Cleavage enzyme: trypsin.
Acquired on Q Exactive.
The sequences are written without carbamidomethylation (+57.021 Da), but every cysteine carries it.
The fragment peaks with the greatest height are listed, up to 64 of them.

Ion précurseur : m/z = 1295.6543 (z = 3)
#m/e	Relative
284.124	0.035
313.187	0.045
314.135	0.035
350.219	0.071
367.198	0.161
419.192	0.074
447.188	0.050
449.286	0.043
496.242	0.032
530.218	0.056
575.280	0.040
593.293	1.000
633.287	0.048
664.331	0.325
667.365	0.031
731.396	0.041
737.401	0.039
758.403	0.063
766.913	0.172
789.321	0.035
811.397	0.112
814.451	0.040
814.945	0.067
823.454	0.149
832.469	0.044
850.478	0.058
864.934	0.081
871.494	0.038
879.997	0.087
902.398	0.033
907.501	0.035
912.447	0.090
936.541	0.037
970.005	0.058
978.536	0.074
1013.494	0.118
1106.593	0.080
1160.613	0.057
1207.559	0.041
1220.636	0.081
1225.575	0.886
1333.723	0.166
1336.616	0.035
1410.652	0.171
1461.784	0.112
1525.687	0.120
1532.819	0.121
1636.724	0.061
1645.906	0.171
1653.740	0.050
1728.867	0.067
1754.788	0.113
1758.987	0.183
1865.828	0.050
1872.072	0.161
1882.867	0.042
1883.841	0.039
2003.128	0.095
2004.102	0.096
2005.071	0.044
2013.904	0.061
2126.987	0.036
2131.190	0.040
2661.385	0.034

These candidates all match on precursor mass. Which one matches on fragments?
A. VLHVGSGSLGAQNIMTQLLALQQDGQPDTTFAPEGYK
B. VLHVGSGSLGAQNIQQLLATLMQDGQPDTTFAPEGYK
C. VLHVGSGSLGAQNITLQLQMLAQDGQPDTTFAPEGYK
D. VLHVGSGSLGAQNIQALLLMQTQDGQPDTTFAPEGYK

Answer: D, VLHVGSGSLGAQNIQALLLMQTQDGQPDTTFAPEGYK. How many b and y ions match? 21 for A, 23 for B, 21 for C and 35 for D.

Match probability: 0.99
What each peak is: 284.124: internal PEG, 313.187: internal IQA, 314.135: internal PDT, 350.219: b3, 367.198: y3, 447.188: internal PEGY, 449.286: b4, 496.242: y4, 575.280: y5-H2O, 593.293: y5, 633.287: internal PDTTFA, 664.331: y6, 667.365: b14^2, 731.396: b15^2, 737.401: b8, 758.403: b16-NH3^2, 766.913: b16^2, 811.397: y7, 814.451: b17-H2O^2, 814.945: b17-NH3^2, 823.454: b17^2, 832.469: b9-H2O, 850.478: b9, 879.997: b18^2, 907.501: b10, 912.447: y8, 936.541: b19^2, 978.536: b11, 1013.494: y9, 1106.593: b12, 1207.559: y11-H2O, 1220.636: b13, 1225.575: y11, 1333.723: b14, 1336.616: y12-NH3, 1410.652: y13, 1461.784: b15, 1525.687: y14, 1532.819: b16, 1636.724: y15-NH3, 1645.906: b17, 1653.740: y15, 1754.788: y16, 1758.987: b18, 1865.828: y17-NH3, 1872.072: b19, 2003.128: b20, 2013.904: y18, 2126.987: y19